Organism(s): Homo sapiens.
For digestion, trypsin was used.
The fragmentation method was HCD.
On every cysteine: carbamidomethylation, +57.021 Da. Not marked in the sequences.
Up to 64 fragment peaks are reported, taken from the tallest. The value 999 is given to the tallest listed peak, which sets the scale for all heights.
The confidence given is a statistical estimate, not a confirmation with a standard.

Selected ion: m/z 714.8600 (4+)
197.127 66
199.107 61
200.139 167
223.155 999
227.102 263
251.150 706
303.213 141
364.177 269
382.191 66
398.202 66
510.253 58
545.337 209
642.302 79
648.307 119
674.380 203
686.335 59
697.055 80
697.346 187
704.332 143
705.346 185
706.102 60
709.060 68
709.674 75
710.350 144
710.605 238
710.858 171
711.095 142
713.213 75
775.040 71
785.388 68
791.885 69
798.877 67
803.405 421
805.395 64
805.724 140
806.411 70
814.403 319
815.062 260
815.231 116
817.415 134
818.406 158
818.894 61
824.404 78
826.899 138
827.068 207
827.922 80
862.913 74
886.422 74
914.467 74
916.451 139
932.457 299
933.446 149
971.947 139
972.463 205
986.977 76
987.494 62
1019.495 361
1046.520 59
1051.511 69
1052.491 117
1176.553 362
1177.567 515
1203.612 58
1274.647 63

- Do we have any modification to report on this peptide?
  No modification to report.

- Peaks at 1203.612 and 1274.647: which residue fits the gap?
  The interval measures 71.035 and matches alanine (A), residue mass 71.037.

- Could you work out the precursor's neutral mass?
  Subtract 1.00728 from the m/z and multiply the result by 4: 2855.411 Da.

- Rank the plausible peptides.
  ESAKPEISAMSAHDKAALSEEELERK
Match probability: 99%

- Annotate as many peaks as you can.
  {"y2+": 303.213, "b4-H2O+": 398.202, "y8++": 510.253, "y4+": 545.337, "b6+": 642.302, "y5+": 674.380, "parent-H2O++++": 710.350, "parent-NH3++++": 710.605, "parent-NH3++++ 13C": 710.858, "b15++": 791.885, "y22+++": 814.403, "b16-H2O++": 818.406, "b16-NH3++": 818.894, "b8-H2O+": 824.404, "y14++": 827.922, "b17++": 862.913, "y7-H2O+": 914.467, "y7+": 932.457, "y17++": 972.463, "y8+": 1019.495, "y19++": 1051.511, "y10+": 1203.612, "y11+": 1274.647}

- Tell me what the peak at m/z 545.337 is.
  m/z 545.337 is identified as y4+, representing the last 4 residues (LERK), charge 1+.

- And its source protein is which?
  Eukaryotic translation initiation factor 4 gamma 3 (EIF4G3, O43432), residues 1200 to 1225.

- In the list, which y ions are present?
  y2, y4, y5, y7, y8, y10, y11, y14, y17, y19 and y22.

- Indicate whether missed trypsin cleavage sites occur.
  2 in total, after K15 and R25.